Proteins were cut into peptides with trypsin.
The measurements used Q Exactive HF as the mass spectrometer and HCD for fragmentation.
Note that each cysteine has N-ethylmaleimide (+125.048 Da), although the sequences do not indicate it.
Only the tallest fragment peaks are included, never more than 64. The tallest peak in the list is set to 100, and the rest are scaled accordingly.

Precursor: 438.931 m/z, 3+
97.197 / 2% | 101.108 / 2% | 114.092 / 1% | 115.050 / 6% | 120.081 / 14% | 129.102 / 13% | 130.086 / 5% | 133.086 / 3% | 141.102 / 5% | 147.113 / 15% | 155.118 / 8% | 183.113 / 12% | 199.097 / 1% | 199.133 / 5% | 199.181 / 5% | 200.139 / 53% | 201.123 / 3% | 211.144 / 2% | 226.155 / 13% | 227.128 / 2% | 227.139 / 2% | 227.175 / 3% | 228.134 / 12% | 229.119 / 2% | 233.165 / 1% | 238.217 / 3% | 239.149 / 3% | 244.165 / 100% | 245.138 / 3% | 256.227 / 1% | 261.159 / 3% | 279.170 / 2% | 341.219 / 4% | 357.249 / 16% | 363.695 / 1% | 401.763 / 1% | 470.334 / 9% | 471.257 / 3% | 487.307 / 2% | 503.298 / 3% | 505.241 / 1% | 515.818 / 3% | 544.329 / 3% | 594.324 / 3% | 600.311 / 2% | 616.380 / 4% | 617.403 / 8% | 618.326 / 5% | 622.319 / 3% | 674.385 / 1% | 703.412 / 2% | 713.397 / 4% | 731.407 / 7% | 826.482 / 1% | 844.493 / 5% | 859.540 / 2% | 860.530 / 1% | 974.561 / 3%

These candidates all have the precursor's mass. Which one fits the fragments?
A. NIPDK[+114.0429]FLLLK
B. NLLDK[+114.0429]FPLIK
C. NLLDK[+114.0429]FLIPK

Option C: NLLDK[+114.0429]FLIPK. b and y ions matched: 3 for A, 8 for B and 10 for C.

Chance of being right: 0.99
Peak assignments: immonium K = 101.108, immonium F = 120.081, y1-H2O+ = 129.102, y1-NH3+ = 130.086, y1+ = 147.113, int LL-CO = 199.181, a2+ = 200.139, int LD-CO = 201.123, int IP = 211.144, y2-H2O+ = 226.155, y2-NH3+ = 227.139, int LL = 227.175, b2+ = 228.134, int LD = 229.119, int FL-CO = 233.165, y2+ = 244.165, int FL = 261.159, b3+ = 341.219, y3+ = 357.249, y4+ = 470.334, b7-NH3++ = 471.257, int K[+114.0429]FL = 503.298, int DK[+114.0429]F = 505.241, y8++ = 544.329, int K[+114.0429]FLI = 616.380, y5+ = 617.403, int LDK[+114.0429]F = 618.326, y6+ = 859.540, y7+ = 974.561